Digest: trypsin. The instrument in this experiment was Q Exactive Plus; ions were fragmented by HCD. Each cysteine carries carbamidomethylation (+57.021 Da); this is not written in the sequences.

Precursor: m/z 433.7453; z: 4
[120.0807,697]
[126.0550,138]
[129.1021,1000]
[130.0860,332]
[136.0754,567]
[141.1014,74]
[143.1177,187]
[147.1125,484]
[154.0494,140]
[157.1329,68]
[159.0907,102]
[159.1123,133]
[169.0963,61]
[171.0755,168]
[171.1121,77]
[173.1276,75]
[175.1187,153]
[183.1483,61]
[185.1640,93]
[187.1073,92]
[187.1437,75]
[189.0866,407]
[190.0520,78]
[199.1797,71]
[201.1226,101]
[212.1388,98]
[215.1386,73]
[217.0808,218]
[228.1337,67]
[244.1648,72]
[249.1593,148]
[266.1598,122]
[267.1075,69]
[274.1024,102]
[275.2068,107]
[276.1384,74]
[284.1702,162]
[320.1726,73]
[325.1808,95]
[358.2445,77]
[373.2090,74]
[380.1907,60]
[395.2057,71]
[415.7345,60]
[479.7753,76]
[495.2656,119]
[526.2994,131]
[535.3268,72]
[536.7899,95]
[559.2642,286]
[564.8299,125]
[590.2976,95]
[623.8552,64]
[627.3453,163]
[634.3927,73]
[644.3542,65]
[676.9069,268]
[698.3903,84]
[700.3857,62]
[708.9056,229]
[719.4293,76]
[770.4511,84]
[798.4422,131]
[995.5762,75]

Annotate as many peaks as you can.
147.1125 y1 +K, 275.2068 y2 +K, 535.3268 y4 +LM[Oxidation], 698.3903 y5 +Y, 623.8552 y10++, 708.9056 y12++ +GI, 187.1073 b2 +VS, 798.4422 b8, 129.1021 y1-H2O, 130.0860 y1-NH3, 358.2445 y3-CH4SO, 634.3927 y5-CH4SO, 676.9069 y12-CH4SO++, 169.0963 b2-H2O, 159.1123 a2, 770.4511 a8, 274.1024 SEG internal, 136.0754 imm Y

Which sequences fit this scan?
VSEGIVRGVHYLM[Oxidation]KK (prob. 99%)

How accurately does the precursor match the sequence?
The calculated m/z equals 433.7448; accordingly, the error equals +1.1 ppm.

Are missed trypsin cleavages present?
2, after R7 and K14.

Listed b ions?
b2 and b8.